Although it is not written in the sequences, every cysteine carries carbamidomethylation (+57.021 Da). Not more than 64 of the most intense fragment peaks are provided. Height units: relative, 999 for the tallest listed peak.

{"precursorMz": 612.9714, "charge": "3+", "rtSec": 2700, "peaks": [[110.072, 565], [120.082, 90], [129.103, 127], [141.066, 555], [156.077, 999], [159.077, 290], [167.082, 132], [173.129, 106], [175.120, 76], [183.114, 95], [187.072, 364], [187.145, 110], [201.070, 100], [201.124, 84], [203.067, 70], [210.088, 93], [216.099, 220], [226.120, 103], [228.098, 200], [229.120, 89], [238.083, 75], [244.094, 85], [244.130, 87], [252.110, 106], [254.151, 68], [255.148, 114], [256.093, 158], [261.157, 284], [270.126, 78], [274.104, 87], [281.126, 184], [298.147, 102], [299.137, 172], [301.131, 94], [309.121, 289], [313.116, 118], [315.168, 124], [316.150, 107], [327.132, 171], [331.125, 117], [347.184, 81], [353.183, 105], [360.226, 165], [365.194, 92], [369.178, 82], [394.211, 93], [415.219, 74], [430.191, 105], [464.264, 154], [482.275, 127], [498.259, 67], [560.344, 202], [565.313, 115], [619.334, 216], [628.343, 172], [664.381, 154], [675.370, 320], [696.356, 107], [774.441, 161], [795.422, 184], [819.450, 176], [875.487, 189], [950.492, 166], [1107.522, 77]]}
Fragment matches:
156.08 → y1 +H
255.15 → y2 +V
482.28 → y4 +NL
619.33 → y5 +H
819.45 → y7 +SL
950.49 → y8 +M
187.07 → b2 +AD
244.09 → b3 +G
464.26 → y4-H2O
327.13 → b4-H2O
159.08 → a2
216.10 → a3
256.09 → int. DGT-H2O
274.10 → int. DGT
313.12 → int. DSQ-H2O
315.17 → int. SQV
316.15 → int. LDS
331.13 → int. DSQ
365.19 → int. LHN
110.07 → immonium H
Candidates:
  ADGTLDSQVMSLHNLVH | 0.99
PTMs: none
Elemental formula: C77H125N23O27S
Protein: L-dopachrome tautomerase (DCT, P40126)
Location: 357-373
Organism: Homo sapiens
Residues the ladder does not order: A1-D2, T4-V9, S11-L12, N14-L15

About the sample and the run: Sample species: Homo sapiens. Peptide fragmentation: HCD.